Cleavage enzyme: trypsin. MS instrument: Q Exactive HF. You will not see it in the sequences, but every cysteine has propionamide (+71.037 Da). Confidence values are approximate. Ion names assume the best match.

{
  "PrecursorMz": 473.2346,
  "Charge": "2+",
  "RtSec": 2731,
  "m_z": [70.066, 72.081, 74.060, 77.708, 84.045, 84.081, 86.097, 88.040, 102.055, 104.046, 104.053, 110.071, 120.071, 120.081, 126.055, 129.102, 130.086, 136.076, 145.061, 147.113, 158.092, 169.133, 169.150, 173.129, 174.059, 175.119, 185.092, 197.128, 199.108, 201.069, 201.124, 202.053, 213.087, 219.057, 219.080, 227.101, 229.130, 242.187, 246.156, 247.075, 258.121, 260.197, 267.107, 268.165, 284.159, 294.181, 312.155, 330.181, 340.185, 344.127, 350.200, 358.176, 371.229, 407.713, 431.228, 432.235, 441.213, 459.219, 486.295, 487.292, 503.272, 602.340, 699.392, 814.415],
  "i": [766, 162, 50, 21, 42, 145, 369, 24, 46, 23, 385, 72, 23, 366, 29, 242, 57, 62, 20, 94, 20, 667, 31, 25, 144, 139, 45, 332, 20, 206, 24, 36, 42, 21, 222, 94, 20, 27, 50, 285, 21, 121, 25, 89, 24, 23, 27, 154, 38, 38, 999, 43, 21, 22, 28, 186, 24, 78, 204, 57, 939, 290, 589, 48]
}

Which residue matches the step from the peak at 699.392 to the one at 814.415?
Delta = 115.023; match: aspartate (D) (residue mass 115.027).

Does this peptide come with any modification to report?
None to report.

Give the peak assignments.
y1 (175.119), y2 (246.156), y3 (432.235), y4 (503.272), y5 (602.340), y6 (699.392), y6^2 (350.200), y7 (814.415), y7^2 (407.713), b2 (247.075), b3 (344.127), y1-17 (158.092), y2-17 (229.130), a2 (219.080), int(PV-28) (169.133), int(DP-28) (185.092), int(PV) (197.128), int(DP) (213.087), int(AW) (258.121), int(PVA) (268.165), int(DPV) (312.155), imm(P) (70.066), imm(V) (72.081), imm(D) (88.040), imm(M) (104.053)

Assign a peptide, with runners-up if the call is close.
MDPVAWAR - firm

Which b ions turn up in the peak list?
b2 and b3.

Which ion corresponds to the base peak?
That's y6^2 at m/z 350.200, in other words the last 6 residues (PVAWAR), charge 2+.

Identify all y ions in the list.
y1, y2, y3, y4, y5, y6 and y7.

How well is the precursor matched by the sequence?
The theoretical m/z is 473.2342, which gives an error of +0.9 ppm.